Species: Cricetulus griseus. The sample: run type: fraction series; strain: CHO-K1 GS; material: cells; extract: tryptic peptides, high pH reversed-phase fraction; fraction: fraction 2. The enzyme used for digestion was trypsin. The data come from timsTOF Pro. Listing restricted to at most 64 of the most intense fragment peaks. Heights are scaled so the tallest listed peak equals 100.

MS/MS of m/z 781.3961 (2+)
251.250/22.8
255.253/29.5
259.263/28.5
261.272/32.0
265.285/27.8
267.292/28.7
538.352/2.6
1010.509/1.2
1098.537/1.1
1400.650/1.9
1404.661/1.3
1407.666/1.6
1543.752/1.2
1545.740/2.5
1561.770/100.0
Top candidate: [TMTpro]-C[Carbamidomethyl]SGGDGADSK[TMTpro] 60%; else none of these 40%
Labelled peaks:
y2 +SK[TMTpro] 538.352
y8 1010.509
p 1561.770